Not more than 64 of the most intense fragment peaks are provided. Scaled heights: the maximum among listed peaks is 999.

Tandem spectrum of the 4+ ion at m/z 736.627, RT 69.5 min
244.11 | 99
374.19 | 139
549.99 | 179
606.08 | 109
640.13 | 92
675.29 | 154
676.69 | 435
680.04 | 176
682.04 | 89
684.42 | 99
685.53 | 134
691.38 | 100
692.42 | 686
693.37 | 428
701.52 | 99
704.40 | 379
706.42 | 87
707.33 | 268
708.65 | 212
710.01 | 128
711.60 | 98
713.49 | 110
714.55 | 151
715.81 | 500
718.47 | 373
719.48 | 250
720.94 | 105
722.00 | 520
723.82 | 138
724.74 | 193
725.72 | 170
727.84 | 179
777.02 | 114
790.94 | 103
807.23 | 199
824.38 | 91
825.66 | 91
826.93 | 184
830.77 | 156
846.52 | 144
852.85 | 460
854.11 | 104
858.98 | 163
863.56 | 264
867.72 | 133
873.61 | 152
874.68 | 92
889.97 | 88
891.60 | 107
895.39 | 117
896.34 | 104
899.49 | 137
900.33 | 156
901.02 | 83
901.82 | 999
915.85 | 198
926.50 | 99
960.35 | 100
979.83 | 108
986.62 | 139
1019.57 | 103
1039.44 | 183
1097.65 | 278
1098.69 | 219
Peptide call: LQFHNVKPEC(cam)LDAYNKIC(cam)QEVLPK
Est. probability: 0.99
Also possible: none found
Elemental formula: C131H207N35O38S2; Explained intensity: 19%; Bond coverage: 8 of 23; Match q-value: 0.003; From protein: Protein NipSnap homolog 2 (Nipsnap2, O55126); Protein positions: 71-94; Species: Mus musculus; Neutral mass: 2942.479 Da; Stretches of unproven order: L1-Q2, H4-N5, V6-A13, Y14-K16, Q19-L22, P23-K24
Ions assigned: 901.82: y22(3+); 852.85: y21(3+); 873.61: y7; 986.62: y8; 777.02: b13(2+); 713.49: y6; 979.83: b16(2+); 244.11: y2; 640.13: b5; 874.68: y7 iso1

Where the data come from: This sample is of Mus musculus origin. Conditions of this sample: strain: C57BL/6J; material: soleus muscle; treatment: hindlimb unloading. Peptides were produced with trypsin as the protease. Acquisition was done on LTQ Orbitrap Elite. Fragment masses are of low resolution, good to about 0.5 m/z.